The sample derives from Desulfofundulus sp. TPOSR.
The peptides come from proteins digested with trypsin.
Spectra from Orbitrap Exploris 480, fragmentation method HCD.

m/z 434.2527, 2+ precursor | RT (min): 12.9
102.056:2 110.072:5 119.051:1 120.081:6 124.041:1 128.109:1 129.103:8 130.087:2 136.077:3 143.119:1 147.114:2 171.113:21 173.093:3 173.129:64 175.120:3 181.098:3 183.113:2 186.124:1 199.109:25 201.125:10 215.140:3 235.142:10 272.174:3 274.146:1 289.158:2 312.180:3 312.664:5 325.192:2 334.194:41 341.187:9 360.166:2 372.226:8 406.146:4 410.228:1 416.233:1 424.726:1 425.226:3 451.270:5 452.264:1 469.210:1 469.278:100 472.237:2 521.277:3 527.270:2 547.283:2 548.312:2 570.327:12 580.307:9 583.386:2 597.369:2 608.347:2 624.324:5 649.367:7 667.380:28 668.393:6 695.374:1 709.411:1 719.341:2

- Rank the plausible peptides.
  SIPTPPAGK, probability 0.99

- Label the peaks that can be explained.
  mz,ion
469.278,y5
173.129,a2
334.194,y7++
667.380,y7
199.109,int. PT
171.113,int. PT-CO
570.327,y6
201.125,b2
235.142,y5++
372.226,y4
129.103,y1-H2O
649.367,y7-H2O
181.098,int. PT-H2O
521.277,int. PTPPAG
130.087,y1-NH3
147.114,y1
183.113,b2-H2O
325.192,y7-H2O++
186.124,y2-H2O

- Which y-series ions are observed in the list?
  y1, y4, y5, y6 and y7.

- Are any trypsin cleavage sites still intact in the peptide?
  The peptide contains none.